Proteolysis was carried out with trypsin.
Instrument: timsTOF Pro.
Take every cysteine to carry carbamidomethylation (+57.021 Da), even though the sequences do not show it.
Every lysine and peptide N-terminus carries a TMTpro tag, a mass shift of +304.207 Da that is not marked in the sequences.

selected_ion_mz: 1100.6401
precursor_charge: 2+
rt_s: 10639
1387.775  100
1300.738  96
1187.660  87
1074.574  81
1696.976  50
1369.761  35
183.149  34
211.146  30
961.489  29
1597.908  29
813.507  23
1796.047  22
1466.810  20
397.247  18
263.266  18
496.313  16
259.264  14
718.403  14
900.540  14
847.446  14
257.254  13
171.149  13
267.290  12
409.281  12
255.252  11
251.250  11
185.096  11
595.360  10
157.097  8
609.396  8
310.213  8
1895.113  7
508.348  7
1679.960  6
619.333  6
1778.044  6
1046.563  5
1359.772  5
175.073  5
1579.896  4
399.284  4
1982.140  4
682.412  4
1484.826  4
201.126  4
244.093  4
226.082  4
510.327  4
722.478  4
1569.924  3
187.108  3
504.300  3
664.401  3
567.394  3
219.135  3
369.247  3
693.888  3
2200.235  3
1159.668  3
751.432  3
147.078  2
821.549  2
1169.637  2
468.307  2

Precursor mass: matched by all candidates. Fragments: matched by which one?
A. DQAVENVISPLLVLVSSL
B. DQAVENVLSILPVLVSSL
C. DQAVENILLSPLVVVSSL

DQAVENILLSPLVVVSSL, candidate C. The number of matched b and y ions is 8 for A, 8 for B and 18 for C.

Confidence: 0.99
Peak annotations: 175.07 internal SS, 187.11 internal VS, 201.13 y2-H2O, 219.14 y2, 226.08 internal EN-H2O, 244.09 internal EN, 310.21 internal PLV, 397.25 internal SPLV, 409.28 internal PLVV, 504.30 y5, 508.35 internal PLVVV, 619.33 b3, 718.40 b4, 813.51 y8, 847.45 b5, 900.54 y9, 961.49 b6, 1074.57 b7, 1159.67 a8, 1169.64 b8-H2O, 1187.66 b8, 1300.74 b9, 1359.77 a10, 1369.76 b10-H2O, 1387.78 b10, 1466.81 b11-H2O, 1484.83 b11, 1569.92 a12, 1579.90 b12-H2O, 1597.91 b12, 1679.96 b13-NH3, 1696.98 b13, 1778.04 b14-H2O, 1796.05 b14, 1895.11 b15, 1982.14 b16